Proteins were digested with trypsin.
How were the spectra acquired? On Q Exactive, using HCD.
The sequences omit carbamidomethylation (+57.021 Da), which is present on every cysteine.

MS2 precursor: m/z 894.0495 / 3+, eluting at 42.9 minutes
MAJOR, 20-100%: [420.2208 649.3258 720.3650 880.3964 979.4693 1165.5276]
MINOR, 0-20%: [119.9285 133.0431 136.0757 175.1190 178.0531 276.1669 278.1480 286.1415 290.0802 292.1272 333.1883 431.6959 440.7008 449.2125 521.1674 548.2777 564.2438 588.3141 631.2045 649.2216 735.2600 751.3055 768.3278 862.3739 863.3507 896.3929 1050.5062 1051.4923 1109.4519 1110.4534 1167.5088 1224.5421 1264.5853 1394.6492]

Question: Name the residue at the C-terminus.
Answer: R (arginine).

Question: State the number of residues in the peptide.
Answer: Number of residues: 26.

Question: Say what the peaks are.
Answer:
y1 +R: 175.1190
y2 +T: 276.1669
y3 +G: 333.1883
y4 +S: 420.2208
y5 +Q: 548.2777
y6 +T: 649.3258
y7 +A: 720.3650
y8 +C: 880.3964
y8 2+: 440.7008
y9 +V: 979.4693
y10 +A: 1050.5062
y11 +D: 1165.5276
y12 +V: 1264.5853
b3 +AGY: 292.1272
b4 +R[Deamidated]: 449.2125
b5 +D: 564.2438
b7 +GF: 768.3278
b9 +GA: 896.3929
y8-H2O: 862.3739
y8-H2O 2+: 431.6959
b7-NH3: 751.3055
b12-H2O: 1109.4519
b12-NH3: 1110.4534
int VDA: 286.1415
int CE: 290.0802
immonium C(cam): 133.0431
immonium Y: 136.0757

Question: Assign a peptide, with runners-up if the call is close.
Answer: AGYR[Deamidated]DGFGASGSCEVDAVCATQSGTR
Probability: 90%

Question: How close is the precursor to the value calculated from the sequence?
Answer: The calculated value is m/z 894.0503, and the resulting error is -0.8 ppm.